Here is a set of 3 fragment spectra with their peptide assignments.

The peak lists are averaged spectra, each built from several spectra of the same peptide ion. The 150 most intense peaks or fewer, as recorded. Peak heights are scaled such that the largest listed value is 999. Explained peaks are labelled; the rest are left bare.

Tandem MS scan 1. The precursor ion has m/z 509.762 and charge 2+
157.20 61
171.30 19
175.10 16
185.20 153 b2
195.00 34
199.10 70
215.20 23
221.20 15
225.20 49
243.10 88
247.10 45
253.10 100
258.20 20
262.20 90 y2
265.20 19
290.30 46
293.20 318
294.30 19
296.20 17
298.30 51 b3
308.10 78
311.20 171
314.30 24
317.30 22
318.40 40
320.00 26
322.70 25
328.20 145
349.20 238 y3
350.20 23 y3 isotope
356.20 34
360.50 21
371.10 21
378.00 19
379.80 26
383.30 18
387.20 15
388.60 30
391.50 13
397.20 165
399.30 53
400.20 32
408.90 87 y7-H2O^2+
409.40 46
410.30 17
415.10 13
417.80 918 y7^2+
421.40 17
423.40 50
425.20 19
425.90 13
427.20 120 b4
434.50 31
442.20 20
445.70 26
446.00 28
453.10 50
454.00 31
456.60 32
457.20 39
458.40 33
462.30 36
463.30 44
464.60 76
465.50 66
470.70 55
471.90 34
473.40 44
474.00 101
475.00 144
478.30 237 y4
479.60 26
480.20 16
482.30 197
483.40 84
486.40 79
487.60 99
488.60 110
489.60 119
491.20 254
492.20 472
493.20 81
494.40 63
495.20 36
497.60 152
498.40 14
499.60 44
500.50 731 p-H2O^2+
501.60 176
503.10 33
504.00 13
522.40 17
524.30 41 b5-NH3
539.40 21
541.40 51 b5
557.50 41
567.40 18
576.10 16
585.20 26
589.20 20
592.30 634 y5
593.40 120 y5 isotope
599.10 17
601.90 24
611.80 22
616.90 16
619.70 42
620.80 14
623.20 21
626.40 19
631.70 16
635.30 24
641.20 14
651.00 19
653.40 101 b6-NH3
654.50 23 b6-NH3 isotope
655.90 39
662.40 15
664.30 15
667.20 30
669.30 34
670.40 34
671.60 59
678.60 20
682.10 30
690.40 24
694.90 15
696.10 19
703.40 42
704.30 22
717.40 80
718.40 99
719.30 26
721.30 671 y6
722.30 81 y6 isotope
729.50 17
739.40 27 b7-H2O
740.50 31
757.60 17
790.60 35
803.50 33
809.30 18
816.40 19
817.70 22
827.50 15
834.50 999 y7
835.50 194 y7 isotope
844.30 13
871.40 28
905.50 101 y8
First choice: LALENESSR 99%
Order not fixed by the main ion series: S8-R9

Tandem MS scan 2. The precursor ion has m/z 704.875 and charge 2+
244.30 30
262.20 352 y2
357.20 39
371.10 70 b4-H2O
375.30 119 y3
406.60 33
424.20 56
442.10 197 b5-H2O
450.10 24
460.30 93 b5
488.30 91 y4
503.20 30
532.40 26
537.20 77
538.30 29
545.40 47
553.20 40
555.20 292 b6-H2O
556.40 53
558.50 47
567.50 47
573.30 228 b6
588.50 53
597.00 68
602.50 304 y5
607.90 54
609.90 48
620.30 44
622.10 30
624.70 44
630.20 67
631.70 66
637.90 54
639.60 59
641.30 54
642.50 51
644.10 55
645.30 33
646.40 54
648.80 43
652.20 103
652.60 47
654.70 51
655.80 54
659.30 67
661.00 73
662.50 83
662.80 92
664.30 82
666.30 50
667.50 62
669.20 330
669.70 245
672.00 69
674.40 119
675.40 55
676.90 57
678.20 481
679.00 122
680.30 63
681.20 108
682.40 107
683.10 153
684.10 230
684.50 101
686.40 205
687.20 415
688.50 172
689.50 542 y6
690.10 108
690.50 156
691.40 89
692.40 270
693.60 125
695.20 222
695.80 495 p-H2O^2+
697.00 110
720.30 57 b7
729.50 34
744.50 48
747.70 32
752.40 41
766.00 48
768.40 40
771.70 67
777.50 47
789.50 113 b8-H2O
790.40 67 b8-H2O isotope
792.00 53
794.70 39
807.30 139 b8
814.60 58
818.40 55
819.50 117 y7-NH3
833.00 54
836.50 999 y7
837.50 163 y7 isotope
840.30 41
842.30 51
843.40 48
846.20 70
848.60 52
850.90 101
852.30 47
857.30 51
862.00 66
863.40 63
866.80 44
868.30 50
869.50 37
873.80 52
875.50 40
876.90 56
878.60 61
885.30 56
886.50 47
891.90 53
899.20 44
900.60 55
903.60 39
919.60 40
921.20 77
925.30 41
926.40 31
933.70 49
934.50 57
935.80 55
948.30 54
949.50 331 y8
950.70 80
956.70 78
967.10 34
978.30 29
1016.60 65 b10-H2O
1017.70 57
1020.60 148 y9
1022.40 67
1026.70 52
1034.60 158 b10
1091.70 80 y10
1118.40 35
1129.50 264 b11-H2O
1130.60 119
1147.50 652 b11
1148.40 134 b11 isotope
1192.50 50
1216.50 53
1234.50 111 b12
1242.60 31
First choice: SETAAIFSNLLSR 99%
Order not fixed by the main ion series: S1-T3

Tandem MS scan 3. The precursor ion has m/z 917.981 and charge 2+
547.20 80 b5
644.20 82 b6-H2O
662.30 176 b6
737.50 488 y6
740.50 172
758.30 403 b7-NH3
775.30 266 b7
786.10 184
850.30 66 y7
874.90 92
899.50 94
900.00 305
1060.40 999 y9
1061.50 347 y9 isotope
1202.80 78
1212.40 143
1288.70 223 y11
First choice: ITNSMDIPLILFNMGR 90%
Order not fixed by the main ion series: I1-M5, P8-L9, L11-R16

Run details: Biological source: Schizosaccharomyces pombe. Fragmentation was carried out by CID. Fragment m/z values are accurate only to about 0.5.